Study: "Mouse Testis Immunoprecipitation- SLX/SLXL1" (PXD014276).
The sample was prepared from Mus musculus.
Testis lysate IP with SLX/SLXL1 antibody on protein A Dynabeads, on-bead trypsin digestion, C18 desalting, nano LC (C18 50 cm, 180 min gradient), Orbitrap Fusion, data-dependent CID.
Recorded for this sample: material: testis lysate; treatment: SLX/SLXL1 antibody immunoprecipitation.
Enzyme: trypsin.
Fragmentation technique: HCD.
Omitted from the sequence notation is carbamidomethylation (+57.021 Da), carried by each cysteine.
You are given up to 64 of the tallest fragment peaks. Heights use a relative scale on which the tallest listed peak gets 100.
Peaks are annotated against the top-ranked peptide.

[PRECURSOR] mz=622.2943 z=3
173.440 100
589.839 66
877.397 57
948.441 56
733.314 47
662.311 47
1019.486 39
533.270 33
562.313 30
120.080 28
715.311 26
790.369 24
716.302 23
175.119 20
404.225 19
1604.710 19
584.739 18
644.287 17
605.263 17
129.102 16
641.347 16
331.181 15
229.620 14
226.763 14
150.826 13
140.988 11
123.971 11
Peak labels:
y1: 175.119
y3: 404.225
y4: 533.270
y5: 662.311
y6: 790.369
y7: 877.397
y8: 948.441
y9: 1019.486
b5: 605.263
b6: 733.314
b6-H2O: 715.311
b6-NH3: 716.302
immonium F: 120.080
Peptide call: QEFAEQLAASQEETQR
Confidence: firm
Molecular formula: C77H121N23O31
Observed mass: 1863.861 Da